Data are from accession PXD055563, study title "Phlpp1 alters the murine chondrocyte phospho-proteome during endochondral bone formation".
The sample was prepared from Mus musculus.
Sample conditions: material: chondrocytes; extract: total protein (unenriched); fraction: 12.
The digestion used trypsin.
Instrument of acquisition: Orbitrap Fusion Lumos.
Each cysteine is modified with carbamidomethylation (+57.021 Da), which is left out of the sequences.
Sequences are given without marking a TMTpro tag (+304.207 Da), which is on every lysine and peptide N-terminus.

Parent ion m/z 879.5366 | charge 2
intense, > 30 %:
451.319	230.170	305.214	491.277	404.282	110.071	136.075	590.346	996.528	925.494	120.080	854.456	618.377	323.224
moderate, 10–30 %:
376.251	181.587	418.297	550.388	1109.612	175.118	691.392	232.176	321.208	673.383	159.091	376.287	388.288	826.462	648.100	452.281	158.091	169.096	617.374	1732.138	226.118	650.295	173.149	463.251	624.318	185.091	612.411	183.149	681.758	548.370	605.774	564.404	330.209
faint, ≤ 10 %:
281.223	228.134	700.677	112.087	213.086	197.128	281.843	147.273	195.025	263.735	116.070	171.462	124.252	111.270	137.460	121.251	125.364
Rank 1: ADVTYAALVVK (prob. 0.99)
Calculated mass: 1757.0584 Da; Share of listed intensity explained: 41%; Backbone bonds with an ion: 10 of 10; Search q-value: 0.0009; Organism: Mus musculus; Neutral mass: 1757.059 Da
Identified fragments: 451.32 [y1], 305.21 [cleaved tag], 491.28 [b2], 136.08 [Y immonium], 590.35 [b3], 996.53 [b7], 925.49 [b6], 854.46 [b5], 376.25 [b1], 550.39 [y2], 1109.61 [b8], 691.39 [b4], 673.38 [b4-H2O], 826.46 [a5]